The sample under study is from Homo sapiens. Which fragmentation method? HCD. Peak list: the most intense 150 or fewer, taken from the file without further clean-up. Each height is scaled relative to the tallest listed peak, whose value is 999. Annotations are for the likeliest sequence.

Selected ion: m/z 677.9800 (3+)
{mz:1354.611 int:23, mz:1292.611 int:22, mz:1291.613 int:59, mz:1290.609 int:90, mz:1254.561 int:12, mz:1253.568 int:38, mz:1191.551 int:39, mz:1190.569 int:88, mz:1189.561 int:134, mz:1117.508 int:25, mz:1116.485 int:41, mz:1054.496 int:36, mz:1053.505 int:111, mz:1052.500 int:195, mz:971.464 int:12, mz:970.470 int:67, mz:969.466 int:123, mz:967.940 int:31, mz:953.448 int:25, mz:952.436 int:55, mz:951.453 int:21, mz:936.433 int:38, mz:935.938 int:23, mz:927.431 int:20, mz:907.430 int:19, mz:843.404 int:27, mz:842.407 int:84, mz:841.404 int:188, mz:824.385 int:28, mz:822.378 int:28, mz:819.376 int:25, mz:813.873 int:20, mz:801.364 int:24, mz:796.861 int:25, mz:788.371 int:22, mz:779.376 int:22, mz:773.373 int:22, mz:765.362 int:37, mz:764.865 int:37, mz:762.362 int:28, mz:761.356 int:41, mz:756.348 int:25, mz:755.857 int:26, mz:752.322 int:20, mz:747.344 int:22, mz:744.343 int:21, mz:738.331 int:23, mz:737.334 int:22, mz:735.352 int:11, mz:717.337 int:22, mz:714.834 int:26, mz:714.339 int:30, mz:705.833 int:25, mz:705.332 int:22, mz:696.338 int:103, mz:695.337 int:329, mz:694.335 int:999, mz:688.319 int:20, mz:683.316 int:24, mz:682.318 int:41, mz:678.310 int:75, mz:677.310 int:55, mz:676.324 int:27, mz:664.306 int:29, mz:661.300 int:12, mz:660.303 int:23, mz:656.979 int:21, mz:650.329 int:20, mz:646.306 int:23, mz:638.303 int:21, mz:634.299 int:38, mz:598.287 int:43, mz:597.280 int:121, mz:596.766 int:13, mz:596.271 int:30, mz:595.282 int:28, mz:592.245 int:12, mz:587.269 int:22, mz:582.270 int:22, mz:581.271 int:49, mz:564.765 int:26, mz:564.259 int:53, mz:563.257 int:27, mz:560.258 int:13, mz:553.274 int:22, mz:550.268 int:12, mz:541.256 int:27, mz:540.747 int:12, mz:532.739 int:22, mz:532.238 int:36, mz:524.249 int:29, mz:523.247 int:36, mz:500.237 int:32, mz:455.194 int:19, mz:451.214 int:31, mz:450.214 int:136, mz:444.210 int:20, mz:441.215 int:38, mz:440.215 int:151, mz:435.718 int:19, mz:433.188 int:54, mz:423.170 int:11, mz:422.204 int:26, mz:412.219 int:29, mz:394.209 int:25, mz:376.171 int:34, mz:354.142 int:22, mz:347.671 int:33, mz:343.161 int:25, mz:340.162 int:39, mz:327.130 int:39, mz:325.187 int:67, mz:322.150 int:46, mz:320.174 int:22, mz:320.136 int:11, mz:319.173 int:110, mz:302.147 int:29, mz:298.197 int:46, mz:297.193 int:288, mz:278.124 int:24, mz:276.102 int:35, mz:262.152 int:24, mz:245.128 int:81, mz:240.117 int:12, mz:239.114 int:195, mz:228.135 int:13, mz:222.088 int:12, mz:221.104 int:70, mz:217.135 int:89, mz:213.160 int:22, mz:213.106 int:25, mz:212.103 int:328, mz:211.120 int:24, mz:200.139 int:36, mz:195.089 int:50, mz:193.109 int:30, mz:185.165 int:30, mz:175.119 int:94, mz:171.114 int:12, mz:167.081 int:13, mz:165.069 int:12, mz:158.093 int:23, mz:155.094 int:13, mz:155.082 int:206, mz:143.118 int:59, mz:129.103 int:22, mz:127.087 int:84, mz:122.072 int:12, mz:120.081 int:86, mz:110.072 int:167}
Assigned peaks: 110.072 (Imm-H) | 120.081 (Imm-F) | 127.087 (a2) | 143.118 (GI-CO internal) | 155.082 (b2) | 158.093 (y1-NH3) | 171.114 (GI internal) | 175.119 (y1) | 211.120 (TH-CO internal) | 212.103 (b3) | 213.106 (b3 isotope) | 221.104 (TH-H2O internal) | 228.135 (GGI internal) | 239.114 (TH internal) | 240.117 (TH internal isotope) | 245.128 (y2-NH3) | 262.152 (y2) | 276.102 (M(ox)Q internal) | 297.193 (a4) | 298.197 (a4 isotope) | 302.147 (y3-NH3) | 319.173 (y3) | 320.174 (y3 isotope) | 322.150 (THT-H2O internal) | 325.187 (b4) | 340.162 (THT internal) | 343.161 (GGID internal) | 347.671 (y6++) | 354.142 (DTH internal) | 376.171 (HTH internal) | 412.219 (a5) | 422.204 (b5-H2O) | 423.170 (M(ox)QF internal) | 433.188 (y4-NH3) | 440.215 (b5) | 441.215 (b5 isotope) | 450.214 (y4) | 451.214 (y4 isotope) | 523.247 (b6-H2O) | 532.238 (b10++) | 532.739 (b10++ isotope) | 596.271 (b11++) | 597.280 (y5) | 598.287 (y5 isotope) | 676.324 (y6-H2O) | 694.335 (y6) | 695.337 (y6 isotope) | 696.338 (y6 2nd isotope) | 737.334 (y12-H2O++) | 761.356 (b8-H2O) | 762.362 (b8-H2O isotope) | 764.865 (y13-CH4SO++) | 765.362 (y13-CH4SO++ isotope) | 779.376 (b8) | 796.861 (y13++) | 824.385 (y7-NH3) | 841.404 (y7) | 842.407 (y7 isotope) | 843.404 (y7 2nd isotope) | 935.938 (y17-CH4SO++) | 936.433 (y17-CH4SO++ isotope) | 951.453 (y8-H2O) | 952.436 (y8-NH3) | 953.448 (y8-NH3 isotope) | 967.940 (y17++) | 969.466 (y8) | 970.470 (y8 isotope) | 971.464 (y8 2nd isotope) | 1052.500 (y9-CH4SO) | 1053.505 (y9-CH4SO isotope) | 1189.561 (y10-CH4SO) | 1190.569 (y10-CH4SO isotope) | 1253.568 (y10) | 1254.561 (y10 isotope) | 1290.609 (y11-CH4SO) | 1291.613 (y11-CH4SO isotope) | 1292.611 (y11-CH4SO 2nd isotope) | 1354.611 (y11)
Top hit: PGGIDTHTHM(ox)QFPFMGSR
Match probability: 0.99
Modified residues: oxidation on M10; Formula: C88H130N26O26S2; Cleavages seen: 15 of 17; Source protein: Dihydropyrimidinase (DPYS, Q14117); Location: 61-78; Protein's organism: Homo sapiens; Neutral mass: 2030.918 Da